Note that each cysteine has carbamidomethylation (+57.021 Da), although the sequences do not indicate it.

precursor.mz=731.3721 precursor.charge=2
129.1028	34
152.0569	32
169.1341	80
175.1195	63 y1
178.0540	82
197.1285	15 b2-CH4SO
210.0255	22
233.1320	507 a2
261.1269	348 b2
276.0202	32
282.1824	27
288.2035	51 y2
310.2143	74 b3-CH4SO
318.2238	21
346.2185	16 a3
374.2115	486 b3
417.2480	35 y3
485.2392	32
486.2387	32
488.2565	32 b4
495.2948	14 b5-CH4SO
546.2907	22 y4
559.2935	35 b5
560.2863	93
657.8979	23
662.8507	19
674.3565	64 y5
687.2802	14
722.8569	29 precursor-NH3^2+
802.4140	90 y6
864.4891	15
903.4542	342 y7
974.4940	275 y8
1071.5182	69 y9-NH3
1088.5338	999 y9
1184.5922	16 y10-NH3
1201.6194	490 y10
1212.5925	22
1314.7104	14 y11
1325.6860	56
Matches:
1. M(ox)LINATQQEELR | near certain
Modified residues: oxidation on M1; Elemental formula: C60H104N18O22S; Matched intensity: 87%; Bonds covered: 11 of 11; Source protein: Ribonuclease E (rne, P21513); Location: 4-15; Organism: Escherichia coli; Observed mass: 1460.730 Da; Order not fixed by the main ion series: none

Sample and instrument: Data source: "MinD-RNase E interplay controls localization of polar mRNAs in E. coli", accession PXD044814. The specimen is from Escherichia coli. The sample: strain: chi1488 (minicell-producing); material: minicells (cell poles); extract: anti-GFP pull-down of MS2-GFP-bound RNA, on-bead tryptic digest. Cleavage enzyme: trypsin. Spectrometer: Q Exactive Plus. The software merged each recognised isotope cluster into one peak at charge 1.